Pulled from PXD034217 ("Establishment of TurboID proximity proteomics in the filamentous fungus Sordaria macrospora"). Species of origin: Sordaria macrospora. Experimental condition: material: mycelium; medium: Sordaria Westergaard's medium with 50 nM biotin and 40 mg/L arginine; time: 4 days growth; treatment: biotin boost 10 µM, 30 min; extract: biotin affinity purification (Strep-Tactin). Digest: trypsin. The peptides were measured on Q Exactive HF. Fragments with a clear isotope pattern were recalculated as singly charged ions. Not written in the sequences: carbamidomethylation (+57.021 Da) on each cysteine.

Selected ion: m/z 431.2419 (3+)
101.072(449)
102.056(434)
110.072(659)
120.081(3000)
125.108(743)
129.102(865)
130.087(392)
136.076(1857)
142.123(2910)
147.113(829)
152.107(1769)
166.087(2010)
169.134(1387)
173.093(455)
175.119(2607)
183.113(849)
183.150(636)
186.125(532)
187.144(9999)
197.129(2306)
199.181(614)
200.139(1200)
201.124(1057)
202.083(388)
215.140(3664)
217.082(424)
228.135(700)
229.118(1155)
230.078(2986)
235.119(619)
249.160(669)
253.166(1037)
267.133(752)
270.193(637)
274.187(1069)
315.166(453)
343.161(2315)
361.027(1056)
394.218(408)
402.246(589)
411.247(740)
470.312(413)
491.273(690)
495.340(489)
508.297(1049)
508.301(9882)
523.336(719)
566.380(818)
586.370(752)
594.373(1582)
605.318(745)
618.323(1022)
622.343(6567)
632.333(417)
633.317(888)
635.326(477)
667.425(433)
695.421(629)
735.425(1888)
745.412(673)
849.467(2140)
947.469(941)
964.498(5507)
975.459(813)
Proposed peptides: {"LTIDNINPHVR": 0.99}
Modifications: none | Molecular formula: C56H94N18O17 | Monoisotopic mass: 1290.7044 Da | Intensity explained: 62% | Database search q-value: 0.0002 | Protein match: Glutamate pyruvate transaminase (SMACR_06144, A0A8S8ZJI5) | Residues: 9-19 | Neutral mass: 1290.704 Da | Residues whose order the peaks leave open: L1-T2
Fragment assignments: y1 at 175.119; y2 at 274.187; y3 at 411.247; y4 at 508.301; y5 at 622.343; y6 at 735.425; y7 at 849.467; y8 at 964.498; b2 at 215.140; y3-NH3 at 394.218; y4-NH3 at 491.273; y5-NH3 at 605.318; y8-NH3 at 947.469; b2-H2O at 197.129; a2 at 187.144; int(NI-CO) at 200.139; int(ID-CO) at 201.124; int(DN-CO) at 202.083; int(NI) at 228.135; int(ID) at 229.118; int(DN) at 230.078; int(PH) at 235.119; int(IDN) at 343.161; immonium H at 110.072